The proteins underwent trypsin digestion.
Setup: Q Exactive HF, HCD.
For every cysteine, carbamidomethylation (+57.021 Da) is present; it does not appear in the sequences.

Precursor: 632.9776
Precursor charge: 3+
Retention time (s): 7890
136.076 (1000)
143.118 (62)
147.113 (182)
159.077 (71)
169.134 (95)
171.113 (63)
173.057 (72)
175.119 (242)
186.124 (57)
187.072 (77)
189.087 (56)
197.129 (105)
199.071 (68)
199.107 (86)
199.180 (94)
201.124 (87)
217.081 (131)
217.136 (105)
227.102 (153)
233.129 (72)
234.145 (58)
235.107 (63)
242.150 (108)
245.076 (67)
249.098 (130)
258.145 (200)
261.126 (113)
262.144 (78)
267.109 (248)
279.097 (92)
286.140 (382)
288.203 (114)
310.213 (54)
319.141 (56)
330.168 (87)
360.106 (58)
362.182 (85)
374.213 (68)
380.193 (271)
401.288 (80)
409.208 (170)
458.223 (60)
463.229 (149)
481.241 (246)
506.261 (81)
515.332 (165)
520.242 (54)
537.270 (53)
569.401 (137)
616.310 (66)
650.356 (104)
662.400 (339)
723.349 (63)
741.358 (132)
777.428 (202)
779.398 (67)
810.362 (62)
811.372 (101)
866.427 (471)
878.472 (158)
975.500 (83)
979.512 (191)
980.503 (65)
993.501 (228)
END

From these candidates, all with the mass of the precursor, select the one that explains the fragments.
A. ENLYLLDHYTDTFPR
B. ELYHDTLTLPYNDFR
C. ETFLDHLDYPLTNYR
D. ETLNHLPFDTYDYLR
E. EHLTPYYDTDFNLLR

Candidate E.

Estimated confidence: 99%
Peaks accounted for: 136.076 Imm-Y; 171.113 int TP-CO; 175.119 y1; 189.087 int DT-CO; 199.071 int DT-H2O; 199.107 int TP; 217.081 int DT; 233.129 int PY-CO; 249.098 b2-H2O; 261.126 int PY; 267.109 b2; 279.097 int YD; 288.203 y2; 362.182 b3-H2O; 380.193 b3; 401.288 y3; 463.229 b4-H2O; 481.241 b4; 515.332 y4; 662.400 y5; 723.349 b6-H2O; 741.358 b6; 777.428 y6; 878.472 y7; 993.501 y8